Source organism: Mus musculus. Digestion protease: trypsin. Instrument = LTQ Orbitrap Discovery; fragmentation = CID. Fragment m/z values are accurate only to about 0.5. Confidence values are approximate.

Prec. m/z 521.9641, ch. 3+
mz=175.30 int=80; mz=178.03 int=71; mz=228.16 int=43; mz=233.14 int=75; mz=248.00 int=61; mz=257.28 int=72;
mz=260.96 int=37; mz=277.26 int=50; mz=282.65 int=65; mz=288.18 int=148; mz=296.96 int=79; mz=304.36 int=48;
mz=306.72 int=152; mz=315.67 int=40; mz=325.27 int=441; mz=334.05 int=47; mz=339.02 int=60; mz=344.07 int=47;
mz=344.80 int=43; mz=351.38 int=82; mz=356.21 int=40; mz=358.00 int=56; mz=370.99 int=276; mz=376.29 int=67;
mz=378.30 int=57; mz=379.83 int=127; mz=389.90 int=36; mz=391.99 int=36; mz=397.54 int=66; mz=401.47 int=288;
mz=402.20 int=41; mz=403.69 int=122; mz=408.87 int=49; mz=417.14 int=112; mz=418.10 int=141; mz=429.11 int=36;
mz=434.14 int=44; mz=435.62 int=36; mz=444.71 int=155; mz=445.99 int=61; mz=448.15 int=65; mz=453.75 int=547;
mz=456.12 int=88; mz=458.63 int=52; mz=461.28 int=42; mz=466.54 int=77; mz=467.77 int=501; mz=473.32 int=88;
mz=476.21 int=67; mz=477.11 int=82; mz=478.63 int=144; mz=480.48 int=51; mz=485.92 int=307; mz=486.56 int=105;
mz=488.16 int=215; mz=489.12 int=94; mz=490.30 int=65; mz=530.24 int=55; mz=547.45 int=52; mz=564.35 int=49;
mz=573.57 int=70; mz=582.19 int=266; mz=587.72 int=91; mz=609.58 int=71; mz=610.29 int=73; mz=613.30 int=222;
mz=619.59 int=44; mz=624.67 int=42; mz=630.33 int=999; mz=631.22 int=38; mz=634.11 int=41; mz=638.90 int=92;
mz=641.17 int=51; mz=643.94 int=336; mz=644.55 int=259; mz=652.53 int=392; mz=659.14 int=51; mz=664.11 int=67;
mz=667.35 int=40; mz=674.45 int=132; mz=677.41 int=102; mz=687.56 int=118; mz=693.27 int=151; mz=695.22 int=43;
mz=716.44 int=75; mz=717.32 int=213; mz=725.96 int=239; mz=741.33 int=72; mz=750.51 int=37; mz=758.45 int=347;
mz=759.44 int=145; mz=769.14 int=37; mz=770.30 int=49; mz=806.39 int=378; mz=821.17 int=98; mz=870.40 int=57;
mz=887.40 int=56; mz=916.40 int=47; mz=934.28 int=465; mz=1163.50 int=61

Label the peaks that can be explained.
y2 at 288.18, y5 at 630.33, y6^2 at 351.38, y7 at 758.45, y7^2 at 379.83, y8 at 887.40, y8^2 at 444.71, y11^2 at 652.53, y12^2 at 725.96, b3 at 417.14, b4 at 530.24, b5 at 677.41, b6 at 806.39, b6^2 at 403.69, b8^2 at 467.77, b10 at 1163.50, b10^2 at 582.19, b11^2 at 638.90, y5-NH3 at 613.30, a2 at 233.14, y12-NH3^2 or y12-H2O^2 at 717.32, y5 M+1 at 631.22, y7 M+1 at 759.44

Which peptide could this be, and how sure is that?
IFRIFEGANDILR
ID confidence: 0.99

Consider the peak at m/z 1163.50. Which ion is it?
mz=1163.50; ion=b10; description=the first 10 residues (IFRIFEGAND), charge 1+

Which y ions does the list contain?
y2, y5, y6, y7, y8, y11 and y12.

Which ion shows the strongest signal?
The signal at m/z 630.33 is annotated y5: the last 5 residues (NDILR), charge 1+.

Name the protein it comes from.
Very long-chain specific acyl-CoA dehydrogenase, mitochondrial (Acadvl, P50544), residues 458 to 470.